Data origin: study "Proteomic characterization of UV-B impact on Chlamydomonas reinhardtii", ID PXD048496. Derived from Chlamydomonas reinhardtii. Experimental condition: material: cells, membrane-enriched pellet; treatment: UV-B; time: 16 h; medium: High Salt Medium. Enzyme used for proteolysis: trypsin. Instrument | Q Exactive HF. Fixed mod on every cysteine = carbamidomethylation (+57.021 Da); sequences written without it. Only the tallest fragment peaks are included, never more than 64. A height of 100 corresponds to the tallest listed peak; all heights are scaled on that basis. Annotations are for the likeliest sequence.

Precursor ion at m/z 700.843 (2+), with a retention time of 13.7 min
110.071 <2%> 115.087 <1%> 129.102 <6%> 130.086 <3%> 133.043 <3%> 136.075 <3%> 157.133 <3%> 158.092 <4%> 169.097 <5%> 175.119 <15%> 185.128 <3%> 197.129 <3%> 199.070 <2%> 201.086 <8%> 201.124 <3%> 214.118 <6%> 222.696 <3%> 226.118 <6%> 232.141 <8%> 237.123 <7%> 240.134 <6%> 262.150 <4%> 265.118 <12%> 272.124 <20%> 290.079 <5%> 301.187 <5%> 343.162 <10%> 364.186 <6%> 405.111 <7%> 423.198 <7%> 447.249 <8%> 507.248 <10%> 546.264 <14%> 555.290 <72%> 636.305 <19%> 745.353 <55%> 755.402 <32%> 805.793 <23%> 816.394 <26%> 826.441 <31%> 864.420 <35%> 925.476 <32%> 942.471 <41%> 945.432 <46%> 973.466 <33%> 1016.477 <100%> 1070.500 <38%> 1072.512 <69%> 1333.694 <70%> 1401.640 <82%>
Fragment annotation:
m/z 175.119: y1
m/z 232.141: y2
m/z 546.264: y6
m/z 745.353: y9
m/z 816.394: y10
m/z 945.432: y11
m/z 1016.477: y12
m/z 201.086: b2
m/z 272.124: b3
m/z 158.092: y1-NH3
m/z 214.118: int. AAA
Suggested sequence: AEAIAEAGAAAGADGR
Estimated probability: 0.99
Chemical formula: C56H93N19O23; Monoisotopic mass: 1399.6692 Da; Intensity explained: 30%; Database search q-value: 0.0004; From protein: ubiquitinyl hydrolase 1 (CHLRE_02g117850v5, A0A2K3E3G0); Protein positions: 1238-1253; Protein's organism: Chlamydomonas reinhardtii; Observed mass: 1399.671 Da; Order not fixed by the main ion series: A1-E2, G8-A10, A11-D14